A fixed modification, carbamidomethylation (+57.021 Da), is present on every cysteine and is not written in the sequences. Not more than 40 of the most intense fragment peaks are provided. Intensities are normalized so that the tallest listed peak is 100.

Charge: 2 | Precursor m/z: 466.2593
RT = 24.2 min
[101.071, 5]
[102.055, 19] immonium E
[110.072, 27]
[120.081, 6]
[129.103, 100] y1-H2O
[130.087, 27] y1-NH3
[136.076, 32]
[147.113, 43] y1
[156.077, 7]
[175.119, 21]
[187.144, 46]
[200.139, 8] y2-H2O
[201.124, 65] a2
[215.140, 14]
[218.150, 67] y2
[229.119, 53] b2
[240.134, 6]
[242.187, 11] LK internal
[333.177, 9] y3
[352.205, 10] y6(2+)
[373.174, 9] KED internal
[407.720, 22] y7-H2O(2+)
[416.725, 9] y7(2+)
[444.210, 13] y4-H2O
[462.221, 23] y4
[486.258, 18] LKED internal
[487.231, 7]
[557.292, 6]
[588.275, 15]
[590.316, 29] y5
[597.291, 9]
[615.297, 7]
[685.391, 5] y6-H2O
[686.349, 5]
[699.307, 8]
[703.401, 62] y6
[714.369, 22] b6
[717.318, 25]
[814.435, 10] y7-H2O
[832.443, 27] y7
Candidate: VELKEDAK
Conf.: firm
PTMs: none | Calculated mass: 930.5022 Da | Precursor error: +2.0 ppm | Share of listed intensity explained: 73% | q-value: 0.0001 | Measured neutral mass: 930.504 Da | Residues whose order the peaks leave open: none

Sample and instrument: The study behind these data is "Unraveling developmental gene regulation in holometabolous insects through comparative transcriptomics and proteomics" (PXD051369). Organism: Bombyx mori. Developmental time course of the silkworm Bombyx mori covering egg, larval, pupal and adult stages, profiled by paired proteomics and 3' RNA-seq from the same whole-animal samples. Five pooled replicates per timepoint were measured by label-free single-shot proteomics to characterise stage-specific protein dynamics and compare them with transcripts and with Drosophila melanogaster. The sample: material: whole animal; time: pupa, day 3 post-pupation; stage: pupa. The sample was digested using trypsin. The fragmentation method was HCD, and the measurements were made on Orbitrap Exploris 480.